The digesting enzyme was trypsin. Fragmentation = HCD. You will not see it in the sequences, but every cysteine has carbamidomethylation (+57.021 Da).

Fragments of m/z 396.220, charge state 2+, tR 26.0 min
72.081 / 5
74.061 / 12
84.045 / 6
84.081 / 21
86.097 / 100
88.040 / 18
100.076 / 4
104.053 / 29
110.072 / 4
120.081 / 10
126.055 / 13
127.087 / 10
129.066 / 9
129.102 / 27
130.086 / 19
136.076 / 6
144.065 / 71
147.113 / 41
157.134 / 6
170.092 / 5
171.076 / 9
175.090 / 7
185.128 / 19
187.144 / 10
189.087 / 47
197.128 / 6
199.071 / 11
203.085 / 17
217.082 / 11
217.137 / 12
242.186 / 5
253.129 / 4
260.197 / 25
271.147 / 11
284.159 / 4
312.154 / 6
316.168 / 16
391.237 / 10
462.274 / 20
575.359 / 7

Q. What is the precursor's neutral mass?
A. 790.425 Da, calculated as (m/z − 1.00728) × 2.

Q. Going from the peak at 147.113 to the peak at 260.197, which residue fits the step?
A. The separation is 113.084, consistent with leucine or isoleucine (L/I) at residue mass 113.084.

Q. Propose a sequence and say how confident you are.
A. DTLAMIK (99%)

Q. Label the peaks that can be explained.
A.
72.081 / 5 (unassigned)
74.061 / 12 (immonium T)
84.045 / 6 (unassigned)
84.081 / 21 (immonium K-NH3)
86.097 / 100 (immonium L/I)
88.040 / 18 (a1)
100.076 / 4 (unassigned)
104.053 / 29 (immonium M)
110.072 / 4 (unassigned)
120.081 / 10 (unassigned)
126.055 / 13 (unassigned)
127.087 / 10 (unassigned)
129.066 / 9 (unassigned)
129.102 / 27 (y1-H2O)
130.086 / 19 (y1-NH3)
136.076 / 6 (unassigned)
144.065 / 71 (unassigned)
147.113 / 41 (y1)
157.134 / 6 (internal-LA-CO)
170.092 / 5 (unassigned)
171.076 / 9 (unassigned)
175.090 / 7 (internal-AM-CO)
185.128 / 19 (internal-LA)
187.144 / 10 (unassigned)
189.087 / 47 (a2)
197.128 / 6 (unassigned)
199.071 / 11 (b2-H2O)
203.085 / 17 (internal-AM)
217.082 / 11 (b2)
217.137 / 12 (unassigned)
242.186 / 5 (y2-H2O)
253.129 / 4 (unassigned)
260.197 / 25 (y2)
271.147 / 11 (unassigned)
284.159 / 4 (unassigned)
312.154 / 6 (b3-H2O)
316.168 / 16 (internal-LAM)
391.237 / 10 (y3)
462.274 / 20 (y4)
575.359 / 7 (y5)